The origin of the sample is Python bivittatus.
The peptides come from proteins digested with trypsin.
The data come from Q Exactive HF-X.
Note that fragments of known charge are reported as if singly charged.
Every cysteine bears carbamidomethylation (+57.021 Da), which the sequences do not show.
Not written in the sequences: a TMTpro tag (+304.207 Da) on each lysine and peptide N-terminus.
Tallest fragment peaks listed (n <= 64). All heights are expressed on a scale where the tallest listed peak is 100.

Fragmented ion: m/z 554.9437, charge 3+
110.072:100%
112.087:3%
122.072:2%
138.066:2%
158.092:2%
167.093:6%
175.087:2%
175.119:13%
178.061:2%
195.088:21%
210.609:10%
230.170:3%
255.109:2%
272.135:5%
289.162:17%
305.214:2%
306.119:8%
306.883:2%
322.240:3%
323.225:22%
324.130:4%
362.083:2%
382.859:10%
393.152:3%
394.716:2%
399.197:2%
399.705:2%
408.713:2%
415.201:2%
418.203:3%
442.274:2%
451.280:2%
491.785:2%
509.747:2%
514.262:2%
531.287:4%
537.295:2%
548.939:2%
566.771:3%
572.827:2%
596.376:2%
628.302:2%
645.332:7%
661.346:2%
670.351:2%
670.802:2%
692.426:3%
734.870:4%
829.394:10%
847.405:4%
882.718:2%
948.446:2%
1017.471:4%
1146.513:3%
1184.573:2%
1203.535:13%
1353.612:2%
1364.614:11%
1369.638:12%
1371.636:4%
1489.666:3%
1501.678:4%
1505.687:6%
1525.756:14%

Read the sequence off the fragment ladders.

Precursor m/z 554.9437, charge 3+, neutral mass 1661.809 Da.

y ladder from the C-terminus, baseline water + proton = 19.018:
y1 175.119: +156.101 = R
y2 289.162: +114.043 = N
y3 418.203: +129.041 = E
y4 531.287: +113.084 = L/I
y5 645.332: +114.045 = N
y 847.405: +202.073 = a gap that fits A + M, or D + S (order open)
y 948.446: +101.041 = T
Mass difference, last y ion to MH+: 714.37 = an open gap

The steps fix [714.37]T[202.073]NLENR, where a mass stands for residues that they leave open. Leu and Ile weigh the same, so both are written L.

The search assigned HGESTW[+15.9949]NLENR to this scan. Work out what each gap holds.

The gap of 714.37 is [+304.2071]-HGES, calculated 714.362.
The gap of 202.073 is W[+15.9949], calculated 202.074.
Calculated mass 1661.808 Da; observed 1661.809 Da.

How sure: 90%
Assigned peaks: 110.07 imm H, 289.16 y2, 175.12 y1, 1203.54 y10-H2O, 829.39 y6-H2O, 645.33 y5, 272.14 y2-NH3, 847.41 y6, 531.29 y4, 1017.47 y8-H2O, 1146.51 y9-H2O, 418.20 y3, 566.77 b7²⁺, 112.09 imm R-NH3, 158.09 y1-NH3, 415.20 y6-H2O²⁺, 509.75 b6²⁺, 399.71 b5-H2O²⁺, 305.21 tag ion, 948.45 y7, 442.27 b1, 514.26 y4-NH3, 548.94 p-H2O³⁺, 408.71 b5²⁺, 628.30 y5-NH3